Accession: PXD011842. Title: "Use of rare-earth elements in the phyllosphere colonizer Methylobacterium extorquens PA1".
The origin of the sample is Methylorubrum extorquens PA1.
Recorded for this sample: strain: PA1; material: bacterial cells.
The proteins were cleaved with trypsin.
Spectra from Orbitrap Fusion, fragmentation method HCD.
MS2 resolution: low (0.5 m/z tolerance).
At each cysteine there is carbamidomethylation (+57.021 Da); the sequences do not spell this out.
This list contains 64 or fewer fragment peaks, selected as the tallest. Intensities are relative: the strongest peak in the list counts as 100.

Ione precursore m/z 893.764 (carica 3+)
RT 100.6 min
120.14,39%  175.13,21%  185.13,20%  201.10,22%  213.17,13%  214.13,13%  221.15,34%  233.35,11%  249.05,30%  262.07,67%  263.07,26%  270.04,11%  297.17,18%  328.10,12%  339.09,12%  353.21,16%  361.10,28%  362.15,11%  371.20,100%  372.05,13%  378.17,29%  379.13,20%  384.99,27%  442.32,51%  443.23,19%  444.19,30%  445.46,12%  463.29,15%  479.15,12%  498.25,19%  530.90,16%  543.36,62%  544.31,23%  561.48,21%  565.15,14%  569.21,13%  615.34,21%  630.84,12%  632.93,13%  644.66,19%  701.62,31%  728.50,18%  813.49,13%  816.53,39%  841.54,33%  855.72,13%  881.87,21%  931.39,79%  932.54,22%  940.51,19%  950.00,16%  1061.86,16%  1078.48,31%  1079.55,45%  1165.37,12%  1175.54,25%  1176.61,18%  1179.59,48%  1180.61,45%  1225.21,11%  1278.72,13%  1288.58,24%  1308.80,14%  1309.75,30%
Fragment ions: 120.14 -> imm(F), 175.13 -> y(1), 262.07 -> b(2), 353.21 -> y(3)-H2O, 361.10 -> b(3), 371.20 -> y(3), 372.05 -> y(3)+i, 442.32 -> y(4), 443.23 -> y(4)+i, 444.19 -> b(4)-H2O, 543.36 -> y(5), 561.48 -> b(5), 644.66 -> b(12)²⁺ or y(6), 701.62 -> b(13)²⁺ or y(7), 816.53 -> y(8), 931.39 -> y(9), 1078.48 -> y(10), 1175.54 -> b(11), 1176.61 -> b(11)+i, 1179.59 -> y(11), 1278.72 -> y(12), 1288.58 -> b(12)
Candidate: FNVTVDPDGDDLLVTFDDGTTAPVR, 99%
Modifications: none
Calculated mass: 2678.2712 Da
Intensity explained: 49%
Backbone bonds with an ion: 14 of 24
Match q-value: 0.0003
Neutral mass: 2678.270 Da
Stretches of unproven order: F1-N2, T4-V5, D6-D11, D18-T20, P23-V24